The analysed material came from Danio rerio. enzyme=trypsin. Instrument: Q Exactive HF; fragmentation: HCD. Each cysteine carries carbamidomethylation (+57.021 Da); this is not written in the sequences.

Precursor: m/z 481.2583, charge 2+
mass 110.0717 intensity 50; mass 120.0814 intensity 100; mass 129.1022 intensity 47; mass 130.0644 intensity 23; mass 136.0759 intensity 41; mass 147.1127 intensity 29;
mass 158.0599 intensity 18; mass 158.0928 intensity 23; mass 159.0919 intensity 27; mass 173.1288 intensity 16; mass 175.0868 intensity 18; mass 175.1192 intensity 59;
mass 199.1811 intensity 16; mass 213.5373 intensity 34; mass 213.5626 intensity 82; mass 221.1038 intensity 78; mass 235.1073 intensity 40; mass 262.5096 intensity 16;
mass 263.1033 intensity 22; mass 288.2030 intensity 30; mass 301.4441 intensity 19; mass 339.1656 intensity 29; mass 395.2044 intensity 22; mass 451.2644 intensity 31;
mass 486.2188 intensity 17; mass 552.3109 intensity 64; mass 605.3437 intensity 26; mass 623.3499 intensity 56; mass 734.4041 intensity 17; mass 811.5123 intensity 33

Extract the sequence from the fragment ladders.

Since the precursor at m/z 481.2583 has charge 2+, its neutral mass is 960.502 Da.

We read the y series from the C-terminus, starting from water plus a proton (19.018):
y1 175.1192: +156.1014 = R
y2 288.2030: +113.0838 = L/I
y3 451.2644: +163.0614 = Y
y4 552.3109: +101.0465 = T
y5 623.3499: +71.0390 = A
Gap from the last y ion to MH+: 338.16 = an open gap

These singly charged ions give only part of the sequence: <338.16>ATYLR. Mass does not tell L from I, so L stands for either.

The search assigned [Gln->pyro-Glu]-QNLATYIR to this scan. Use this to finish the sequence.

[Gln->pyro-Glu]-QNL accounts for the 338.16 gap (calc. 338.159).
Peptide mass: 960.503 Da (calculated).

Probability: 99%
Fragment annotation:
- y4, 552.3109
- y1, 175.1192
- y5, 623.3499
- imm Y, 136.0759
- y3, 451.2644
- y2, 288.2030
- b3, 339.1656
- y5-H2O, 605.3437
- y1-NH3, 158.0928